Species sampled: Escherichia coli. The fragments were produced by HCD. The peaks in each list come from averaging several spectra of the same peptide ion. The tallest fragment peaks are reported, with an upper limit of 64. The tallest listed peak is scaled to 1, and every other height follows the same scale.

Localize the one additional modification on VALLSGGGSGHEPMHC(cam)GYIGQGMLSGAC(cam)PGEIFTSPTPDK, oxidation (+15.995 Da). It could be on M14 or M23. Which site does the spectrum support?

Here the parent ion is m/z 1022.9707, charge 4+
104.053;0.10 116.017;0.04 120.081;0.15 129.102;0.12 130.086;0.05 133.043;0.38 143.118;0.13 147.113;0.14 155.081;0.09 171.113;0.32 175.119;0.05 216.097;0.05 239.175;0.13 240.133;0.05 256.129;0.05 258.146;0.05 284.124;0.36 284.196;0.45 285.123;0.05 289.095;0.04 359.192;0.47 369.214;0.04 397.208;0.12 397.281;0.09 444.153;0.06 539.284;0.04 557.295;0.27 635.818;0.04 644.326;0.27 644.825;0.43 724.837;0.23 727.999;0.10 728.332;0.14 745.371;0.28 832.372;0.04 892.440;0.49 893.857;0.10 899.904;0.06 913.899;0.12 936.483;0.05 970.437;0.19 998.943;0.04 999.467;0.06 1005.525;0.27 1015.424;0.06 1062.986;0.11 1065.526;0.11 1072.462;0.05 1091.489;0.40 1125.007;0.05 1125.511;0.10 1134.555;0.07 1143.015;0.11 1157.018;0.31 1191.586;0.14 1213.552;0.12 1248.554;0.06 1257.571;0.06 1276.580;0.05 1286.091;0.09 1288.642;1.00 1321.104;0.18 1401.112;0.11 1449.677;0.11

Localization to M14 is in line with b18 2+ at 913.899, b19 2+ at 970.437 and b22 2+ at 1091.489; localization to M23 is not. Site = M14; peptide = VALLSGGGSGHEPM(ox)HC(cam)GYIGQGMLSGAC(cam)PGEIFTSPTPDK.

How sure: high
What each peak is: imm M = 104.05; imm F = 120.08; y1-H2O = 129.10; y1-NH3 = 130.09; imm C(cam) = 133.04; a2 = 143.12; y1 = 147.11; internal-PG = 155.08; b2 = 171.11; internal-SGA = 216.10; internal-LSG-H2O = 240.13; internal-LSG = 258.15; internal-PGE = 284.12; b3 = 284.20; internal-PGE iso1 = 285.12; internal-GAC(cam) = 289.10; y3 = 359.19; internal-PGEI = 397.21; b4 = 397.28; internal-C(cam)PGE = 444.15; y5-H2O = 539.28; y5 = 557.30; y12-H2O 2+ = 635.82; y6 = 644.33; y12 2+ = 644.83; y13 2+ = 724.84; b22 3+ = 728.00; b22 3+ iso1 = 728.33; y7 = 745.37; b17 2+ = 832.37; y8 = 892.44; b18 2+ = 913.90; b11 = 936.48; b19 2+ = 970.44; b20 2+ = 998.94; y9 = 1005.53; b21 2+ = 1062.99; b12 = 1065.53; b22 2+ = 1091.49; y10 = 1134.56; b23 2+ = 1157.02; y11 = 1191.59; b24 2+ = 1213.55; b25-NH3 2+ = 1248.55; b38 3+ = 1276.58; y12 = 1288.64; b27 2+ = 1321.10; b28 2+ = 1401.11